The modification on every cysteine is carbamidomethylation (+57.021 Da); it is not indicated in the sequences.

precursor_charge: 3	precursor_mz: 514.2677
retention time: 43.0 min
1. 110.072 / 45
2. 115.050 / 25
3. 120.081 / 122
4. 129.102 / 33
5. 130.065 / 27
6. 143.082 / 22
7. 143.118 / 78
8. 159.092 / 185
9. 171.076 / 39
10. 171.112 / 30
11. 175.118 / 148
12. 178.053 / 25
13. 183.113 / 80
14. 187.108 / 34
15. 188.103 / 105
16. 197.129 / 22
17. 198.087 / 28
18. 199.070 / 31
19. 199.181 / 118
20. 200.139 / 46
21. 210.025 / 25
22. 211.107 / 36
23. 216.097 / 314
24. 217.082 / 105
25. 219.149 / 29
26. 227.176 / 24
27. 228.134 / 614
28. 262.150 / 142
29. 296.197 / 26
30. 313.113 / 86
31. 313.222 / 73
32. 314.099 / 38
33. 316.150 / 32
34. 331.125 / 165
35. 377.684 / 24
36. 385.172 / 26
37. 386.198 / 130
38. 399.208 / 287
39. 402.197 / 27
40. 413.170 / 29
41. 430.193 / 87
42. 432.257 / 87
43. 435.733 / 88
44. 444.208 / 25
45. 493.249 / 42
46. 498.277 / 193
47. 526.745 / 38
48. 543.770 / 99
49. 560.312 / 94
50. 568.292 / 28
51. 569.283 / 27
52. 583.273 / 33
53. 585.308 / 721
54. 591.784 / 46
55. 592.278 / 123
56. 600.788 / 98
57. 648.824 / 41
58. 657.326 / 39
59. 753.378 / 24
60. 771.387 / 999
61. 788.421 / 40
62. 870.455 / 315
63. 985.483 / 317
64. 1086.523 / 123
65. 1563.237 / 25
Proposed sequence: GGLLNTDVWSVHSR - secure, 99%
PTMs: none; Formula: C67H105N21O21; Calculated monoisotopic mass: 1539.7794 Da; Intensity explained: 85%; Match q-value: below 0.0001; Protein match: Dihydroxy-acid dehydratase (ilvD, A0A9R0U763); Organism: Amycolatopsis mediterranei; Observed mass: 1539.781 Da; Residues whose order the peaks leave open: none
Explained peaks: immonium H 110.072; b2 115.050; GL-CO internal 143.118; immonium W 159.092; GL internal 171.112; y1 175.118; SV internal 187.108; NT-CO internal 188.103; NT-H2O internal 198.087; TD-H2O internal 199.070; LL-CO internal 199.181; a3 200.139; NT internal 216.097; TD internal 217.082; LL internal 227.176; b3 228.134; y2 262.150; NTD-H2O internal 313.113; TDV internal 316.150; NTD internal 331.125; y6-NH3^2 377.684; y6^2 386.198; y3 399.208; NTDV internal 430.193; y7^2 435.733; LNTD internal 444.208; y8^2 493.249; y4 498.277; y9^2 543.770; y5 585.308; y10-H2O^2 591.784; y10-NH3^2 592.278; y10^2 600.788; y11-NH3^2 648.824; y11^2 657.326; b8-NH3 753.378; y6 771.387; y7 870.455; y8 985.483; y9 1086.523

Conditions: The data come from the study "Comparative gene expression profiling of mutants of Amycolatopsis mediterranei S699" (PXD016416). The sample comes from Amycolatopsis mediterranei S699. The proteins underwent trypsin digestion. The spectra were recorded on Q Exactive.